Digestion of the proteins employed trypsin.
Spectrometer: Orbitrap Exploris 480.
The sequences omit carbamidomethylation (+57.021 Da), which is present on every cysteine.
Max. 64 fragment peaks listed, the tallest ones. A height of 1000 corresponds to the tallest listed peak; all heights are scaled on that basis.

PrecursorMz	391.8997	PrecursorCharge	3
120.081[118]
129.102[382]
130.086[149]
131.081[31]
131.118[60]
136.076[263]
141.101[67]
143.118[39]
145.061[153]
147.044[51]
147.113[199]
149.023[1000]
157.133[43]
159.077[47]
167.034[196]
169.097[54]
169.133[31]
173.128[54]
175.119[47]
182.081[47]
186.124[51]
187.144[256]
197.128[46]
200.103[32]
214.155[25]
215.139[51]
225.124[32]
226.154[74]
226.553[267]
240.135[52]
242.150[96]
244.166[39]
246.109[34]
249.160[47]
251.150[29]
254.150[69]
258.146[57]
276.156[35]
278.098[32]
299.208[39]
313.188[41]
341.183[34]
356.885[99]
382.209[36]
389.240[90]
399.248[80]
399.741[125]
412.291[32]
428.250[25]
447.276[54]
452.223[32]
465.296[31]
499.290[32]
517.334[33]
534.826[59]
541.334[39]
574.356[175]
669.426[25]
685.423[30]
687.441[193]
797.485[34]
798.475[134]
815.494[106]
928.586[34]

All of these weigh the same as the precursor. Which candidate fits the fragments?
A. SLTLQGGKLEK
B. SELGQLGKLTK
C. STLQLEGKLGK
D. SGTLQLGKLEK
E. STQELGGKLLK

Best fit: D

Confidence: very high
What each peak is:
147.113,y1
276.156,y2
389.240,y3
517.334,y4
574.356,y5
687.441,y6
815.494,y7
928.586,y8
145.061,b2
246.109,b3
129.102,y1-H2O
130.086,y1-NH3
258.146,y2-H2O
669.426,y6-H2O
797.485,y7-H2O
798.475,y7-NH3
399.248,y7-H2O++
399.741,y7-NH3++
534.826,y10-H2O++
341.183,b4-H2O
299.208,internal LGK
412.291,internal LGKL
428.250,internal GKLE